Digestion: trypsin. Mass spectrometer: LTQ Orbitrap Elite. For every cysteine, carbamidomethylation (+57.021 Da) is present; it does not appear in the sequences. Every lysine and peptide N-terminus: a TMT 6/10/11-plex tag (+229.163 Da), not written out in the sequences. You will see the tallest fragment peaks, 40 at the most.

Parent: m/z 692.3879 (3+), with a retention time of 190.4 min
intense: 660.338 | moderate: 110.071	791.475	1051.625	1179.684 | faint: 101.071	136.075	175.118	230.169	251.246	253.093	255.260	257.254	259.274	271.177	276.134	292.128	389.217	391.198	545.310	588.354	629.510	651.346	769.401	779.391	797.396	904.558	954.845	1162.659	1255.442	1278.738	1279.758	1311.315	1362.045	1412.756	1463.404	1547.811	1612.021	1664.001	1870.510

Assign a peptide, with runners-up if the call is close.
1. LSDDHVQFLVYQILR - high, 99%

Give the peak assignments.
imm Q 101.071; imm H 110.071; imm Y 136.075; y1+ 175.118; tag ion 230.169; DH internal 253.093; y2-NH3+ 271.177; QF internal 276.134; YQ internal 292.128; QFL internal 389.217; VYQ internal 391.198; b3+ 545.310; b4+ 660.338; a5+ 769.401; b5-H2O+ 779.391; y6+ 791.475; b5+ 797.396; y7+ 904.558; y8+ 1051.625; y9-NH3+ 1162.659; y9+ 1179.684

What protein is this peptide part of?
mitogen-activated protein kinase (MGAL_10B070117, A0A8B6CY73), residues 124 to 138; the same sequence is also encoded elsewhere (other genes: 1).

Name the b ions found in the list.
b3, b4 and b5.